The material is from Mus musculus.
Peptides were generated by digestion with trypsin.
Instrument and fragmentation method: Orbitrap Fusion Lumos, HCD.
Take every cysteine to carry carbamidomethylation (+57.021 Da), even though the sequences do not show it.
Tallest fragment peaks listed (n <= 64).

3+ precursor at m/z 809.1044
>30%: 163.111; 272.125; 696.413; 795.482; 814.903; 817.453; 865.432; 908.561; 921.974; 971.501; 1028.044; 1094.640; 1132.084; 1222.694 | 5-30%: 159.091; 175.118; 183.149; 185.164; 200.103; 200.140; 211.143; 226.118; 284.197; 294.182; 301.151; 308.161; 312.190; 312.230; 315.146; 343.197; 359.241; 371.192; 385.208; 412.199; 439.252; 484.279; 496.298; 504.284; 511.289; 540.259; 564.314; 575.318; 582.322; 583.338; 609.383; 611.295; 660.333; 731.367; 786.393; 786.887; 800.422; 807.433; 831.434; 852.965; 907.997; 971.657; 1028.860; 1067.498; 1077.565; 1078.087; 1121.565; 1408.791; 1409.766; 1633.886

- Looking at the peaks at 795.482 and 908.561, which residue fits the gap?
  The step is 113.079; leucine or isoleucine (L/I) has residue mass 113.084 and matches it.

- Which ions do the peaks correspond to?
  {"175.118": "y1", "359.241": "y3", "496.298": "y4", "609.383": "y5", "696.413": "y6", "795.482": "y7", "908.561": "y8", "1094.640": "y9", "1222.694": "y10", "1408.791": "y11", "1633.886": "y13", "817.453": "y13²⁺", "852.965": "y14²⁺", "308.161": "b3", "907.997": "y15-H2O²⁺", "504.284": "b5-H2O", "575.318": "b6-H2O", "294.182": "int PLT-H2O", "301.151": "int TAQ", "312.190": "int PLT", "412.199": "int PQW", "511.289": "int PLTAQ", "582.322": "int PLTAQA", "159.091": "W immonium"}

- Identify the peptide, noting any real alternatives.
  [Gln->pyro-Glu]-QVPLTAQAPQWQWLVSIHAIR
Confidence in the match: fairly high, 90%

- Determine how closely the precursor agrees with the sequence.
  Calculation gives m/z 809.1095, hence an error of -6.3 ppm.